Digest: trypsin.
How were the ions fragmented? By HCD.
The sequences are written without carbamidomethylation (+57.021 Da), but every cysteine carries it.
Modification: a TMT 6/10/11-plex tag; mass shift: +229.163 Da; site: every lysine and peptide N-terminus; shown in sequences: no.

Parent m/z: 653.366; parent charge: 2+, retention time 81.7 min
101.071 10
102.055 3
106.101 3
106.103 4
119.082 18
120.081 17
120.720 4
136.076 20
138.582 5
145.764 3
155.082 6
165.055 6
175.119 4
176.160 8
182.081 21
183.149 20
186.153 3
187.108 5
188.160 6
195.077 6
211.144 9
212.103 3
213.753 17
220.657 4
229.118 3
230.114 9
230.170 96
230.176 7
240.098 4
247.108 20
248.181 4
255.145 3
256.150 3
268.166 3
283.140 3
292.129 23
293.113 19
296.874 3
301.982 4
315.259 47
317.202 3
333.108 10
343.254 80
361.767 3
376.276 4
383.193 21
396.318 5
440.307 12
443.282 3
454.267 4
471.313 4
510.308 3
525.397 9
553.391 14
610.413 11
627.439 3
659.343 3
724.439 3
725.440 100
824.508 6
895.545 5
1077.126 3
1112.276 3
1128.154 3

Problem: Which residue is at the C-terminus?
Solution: Y, tyrosine.

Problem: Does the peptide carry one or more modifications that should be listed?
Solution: Modifications to report: none.

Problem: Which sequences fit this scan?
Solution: LPIGDVATQY (99%)

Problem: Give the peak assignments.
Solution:
725.440: b5
230.170: cleaved tag
343.254: b1
315.259: a1
292.129: y2-H2O
383.193: int. PIGD
182.081: y1
136.076: immonium Y
183.149: int. PI-CO
293.113: y2-NH3
553.391: b3
440.307: b2
610.413: b4
101.071: immonium Q
211.144: int. PI
230.114: int. TQ
525.397: a3
824.508: b6
895.545: b7
268.166: int. PIG
212.103: int. TQ-H2O

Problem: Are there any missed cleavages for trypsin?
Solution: No site was missed.

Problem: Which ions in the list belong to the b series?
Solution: b1, b2, b3, b4, b5, b6 and b7.